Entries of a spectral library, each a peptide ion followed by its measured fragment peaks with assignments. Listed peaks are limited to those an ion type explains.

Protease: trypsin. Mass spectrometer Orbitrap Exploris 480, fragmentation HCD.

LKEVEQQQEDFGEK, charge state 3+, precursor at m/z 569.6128
101.071	475	immonium Q
102.055	201	immonium E
120.081	223	immonium F
129.102	999	y1-H2O+
130.086	104	y1-NH3+
147.113	273	y1+
201.123	120	EV-CO internal
211.107	68	EV-H2O internal
229.116	66	EV internal
240.098	244	EQ-H2O internal
242.186	179	b2+
257.125	71	QQ internal
258.109	88	EQ internal
258.145	73	y2-H2O+
276.156	48	y2+
300.173	44	b5++
333.177	276	y3+
353.220	53	b3-H2O+
355.199	49	b6-H2O++
364.203	130	b6++
371.230	120	b3+
417.684	65	y7-H2O++
428.234	72	b7++
470.300	147	b4+
480.246	356	y4+
481.716	108	y8-H2O++
486.254	41	KEVE internal
545.746	48	y9-H2O++
546.245	55	y9-NH3++
581.331	56	b5-H2O+
595.274	343	y5+
599.343	159	b5+
706.306	129	y6-H2O+
709.393	56	b6-H2O+
724.315	595	y6+
727.402	137	b6+
788.860	78	y13-NH3++
789.361	84	y13-NH3++ isotope
797.373	58	y13++
834.357	89	y7-H2O+
835.349	307	y7-NH3+
838.433	63	b7-NH3+
852.372	352	y7+
855.461	70	b7+
963.402	163	y8-NH3+
980.431	116	y8+
Posterior probability: 99%